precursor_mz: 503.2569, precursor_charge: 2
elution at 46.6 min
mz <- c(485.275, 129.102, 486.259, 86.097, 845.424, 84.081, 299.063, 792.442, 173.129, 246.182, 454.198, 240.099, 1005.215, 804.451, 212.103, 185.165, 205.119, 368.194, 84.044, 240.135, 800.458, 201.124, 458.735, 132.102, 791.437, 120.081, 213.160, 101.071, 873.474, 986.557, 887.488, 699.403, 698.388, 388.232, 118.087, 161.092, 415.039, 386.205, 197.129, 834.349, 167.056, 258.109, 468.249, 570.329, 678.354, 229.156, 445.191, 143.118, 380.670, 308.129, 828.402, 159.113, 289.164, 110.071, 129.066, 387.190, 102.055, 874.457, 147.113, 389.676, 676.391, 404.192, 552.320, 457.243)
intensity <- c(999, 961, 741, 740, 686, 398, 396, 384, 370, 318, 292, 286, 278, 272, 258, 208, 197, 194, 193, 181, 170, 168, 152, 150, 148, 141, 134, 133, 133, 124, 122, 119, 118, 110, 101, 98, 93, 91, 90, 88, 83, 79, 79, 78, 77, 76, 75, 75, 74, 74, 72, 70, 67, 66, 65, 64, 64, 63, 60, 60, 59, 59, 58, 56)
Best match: QLTNLQM[+15.9949]AA
Conf.: 0.99
Alternatives: nothing close
PTMs: oxidation on M7 | Precursor error: +3.1 ppm | Matched intensity: 26% | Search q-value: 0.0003 | Protein match: Poly(U)-binding-splicing factor PUF60 (PUF60, Q9UHX1) | Position in protein: 94-102 | Organism: Homo sapiens | Residues the ladder does not order: Q1-N4
Explained peaks:
84.044 → imm Q-17
86.097 → imm L/I
101.071 → a1
161.092 → y2
308.129 → y3
457.243 → b4
485.275 → y5-64
552.320 → b5-18
570.329 → b5
698.388 → b6
828.402 → b7-17
845.424 → b7

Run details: The sample was prepared from Homo sapiens. Sample conditions: run type: fraction series; strain: SK-N-MC expressing HLA-A*02:01; material: cells; health: Ewing sarcoma; treatment: untreated; extract: HLA class I peptides (bb7.2 immunoprecipitation); fraction: 7. The peptides were measured without protease digestion. Mass spectrometer used: Orbitrap Fusion.